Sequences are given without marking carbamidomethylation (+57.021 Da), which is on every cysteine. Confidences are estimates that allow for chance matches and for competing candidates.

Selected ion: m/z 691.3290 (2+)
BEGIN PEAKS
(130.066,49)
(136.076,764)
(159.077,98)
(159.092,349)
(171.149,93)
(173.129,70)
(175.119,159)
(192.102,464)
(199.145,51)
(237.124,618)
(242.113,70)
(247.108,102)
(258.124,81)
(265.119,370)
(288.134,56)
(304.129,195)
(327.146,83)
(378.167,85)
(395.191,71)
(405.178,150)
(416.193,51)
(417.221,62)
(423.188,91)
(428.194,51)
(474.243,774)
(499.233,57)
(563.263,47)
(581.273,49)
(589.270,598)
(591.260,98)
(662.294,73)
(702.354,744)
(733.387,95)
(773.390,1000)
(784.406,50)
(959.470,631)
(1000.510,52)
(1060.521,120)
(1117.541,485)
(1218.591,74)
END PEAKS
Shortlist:
* YTGTWALDGGNAR [0.99]
Monoisotopic mass: 1380.6422 Da
Explained intensity: 85%
Backbone bonds with an ion: 10 of 12
Source protein: TonB-dependent receptor (Pden_4382, A1BAA2)
Observed mass: 1380.643 Da
Residues whose order the peaks leave open: G10-A12
Ion assignments: 175.12 -> y1 | 417.22 -> y4 | 474.24 -> y5 | 589.27 -> y6 | 702.35 -> y7 | 773.39 -> y8 | 959.47 -> y9 | 1060.52 -> y10 | 1117.54 -> y11 | 1218.59 -> y12 | 265.12 -> b2 | 423.19 -> b4 | 247.11 -> b2-H2O | 304.13 -> b3-H2O | 405.18 -> b4-H2O | 591.26 -> b5-H2O | 662.29 -> b6-H2O | 237.12 -> a2 | 395.19 -> a4 | 159.08 -> int TG | 258.12 -> int WA | 288.13 -> int TW | 416.19 -> int GTWA | 136.08 -> immonium Y | 159.09 -> immonium W

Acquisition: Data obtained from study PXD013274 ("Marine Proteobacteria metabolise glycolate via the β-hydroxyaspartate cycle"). The sample analysed here came from Paracoccus denitrificans PD1222. Conditions of this sample: strain: PD1222; material: cells; time: mid-exponential phase; extract: SDS lysate, tryptic peptides (SP3). The peptides result from digestion with trypsin. Measured on Q Exactive.